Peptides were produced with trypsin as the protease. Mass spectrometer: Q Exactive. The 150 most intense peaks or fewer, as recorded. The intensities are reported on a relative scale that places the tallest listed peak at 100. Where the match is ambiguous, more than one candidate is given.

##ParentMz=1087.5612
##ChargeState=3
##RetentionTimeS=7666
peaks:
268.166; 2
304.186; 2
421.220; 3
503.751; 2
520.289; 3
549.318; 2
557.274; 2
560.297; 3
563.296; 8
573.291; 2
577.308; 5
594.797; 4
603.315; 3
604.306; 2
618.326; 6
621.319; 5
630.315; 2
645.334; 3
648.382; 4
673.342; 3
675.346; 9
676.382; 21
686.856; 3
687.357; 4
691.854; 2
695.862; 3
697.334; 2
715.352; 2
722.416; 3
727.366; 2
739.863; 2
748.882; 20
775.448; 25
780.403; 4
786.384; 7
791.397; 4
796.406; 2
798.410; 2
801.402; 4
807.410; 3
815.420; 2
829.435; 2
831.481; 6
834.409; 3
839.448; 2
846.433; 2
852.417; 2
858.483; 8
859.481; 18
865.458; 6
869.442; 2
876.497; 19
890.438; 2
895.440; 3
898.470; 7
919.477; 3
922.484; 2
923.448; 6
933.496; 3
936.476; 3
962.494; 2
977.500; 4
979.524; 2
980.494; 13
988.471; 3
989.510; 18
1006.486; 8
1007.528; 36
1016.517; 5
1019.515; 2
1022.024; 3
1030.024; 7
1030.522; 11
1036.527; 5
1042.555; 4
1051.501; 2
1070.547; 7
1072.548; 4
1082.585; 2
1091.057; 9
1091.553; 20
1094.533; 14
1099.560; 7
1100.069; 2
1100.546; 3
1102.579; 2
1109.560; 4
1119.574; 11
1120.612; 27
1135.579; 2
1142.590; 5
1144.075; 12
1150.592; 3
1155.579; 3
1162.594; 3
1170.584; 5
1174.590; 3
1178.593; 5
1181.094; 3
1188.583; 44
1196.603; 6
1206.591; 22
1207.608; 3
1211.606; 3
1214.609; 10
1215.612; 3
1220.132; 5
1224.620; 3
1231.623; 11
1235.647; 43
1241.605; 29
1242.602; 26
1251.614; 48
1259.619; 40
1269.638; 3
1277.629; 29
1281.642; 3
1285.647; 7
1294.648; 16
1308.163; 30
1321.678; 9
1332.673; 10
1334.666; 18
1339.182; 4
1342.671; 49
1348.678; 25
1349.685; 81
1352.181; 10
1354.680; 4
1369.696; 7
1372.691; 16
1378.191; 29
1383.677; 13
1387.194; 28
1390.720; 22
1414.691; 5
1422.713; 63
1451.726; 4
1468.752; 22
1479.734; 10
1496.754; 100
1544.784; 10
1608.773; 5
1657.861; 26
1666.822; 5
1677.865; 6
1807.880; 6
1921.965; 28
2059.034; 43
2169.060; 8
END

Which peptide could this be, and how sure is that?
AALPSHVVTMLDNFPTNLHPMSQLSAAITAL
Reliability: 99%
Competing matches: nothing close

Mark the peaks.
304.186 -> y3, 1342.671 -> y25^2+, 577.308 -> b6, 676.382 -> b7, 775.448 -> b8, 876.497 -> b9, 1007.528 -> b10, 1120.612 -> b11, 1235.647 -> b12, 618.326 -> b12^2+, 1349.685 -> b13, 675.346 -> b13^2+, 1496.754 -> b14, 748.882 -> b14^2+, 1921.965 -> b18, 2059.034 -> b19, 1030.024 -> b19^2+, 1144.075 -> b21^2+, 1251.614 -> b23^2+, 1308.163 -> b24^2+, 1387.194 -> b26^2+, 1422.713 -> b27^2+, 1321.678 -> y13-H2O, 858.483 -> b9-H2O, 989.510 -> b10-H2O, 1332.673 -> b13-NH3, 1479.734 -> b14-NH3, 739.863 -> b14-H2O^2+, 1178.593 -> b22-H2O^2+, 1378.191 -> b26-H2O^2+, 648.382 -> a7, 1468.752 -> a14, 421.220 -> int. PSHV, 520.289 -> int. PSHVV, 557.274 -> int. PMSQL, 563.296 -> int. PTNLH, 1030.522 -> b19^2+ iso1

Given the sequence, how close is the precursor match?
From the calculated m/z, 1087.5651, an error of -3.5 ppm follows.

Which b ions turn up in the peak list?
b6, b7, b8, b9, b10, b11, b12, b13, b14, b18, b19, b21, b23, b24, b26 and b27.

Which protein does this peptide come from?
Citrate synthase, mitochondrial (Cs, Q9CZU6), residues 145 to 175.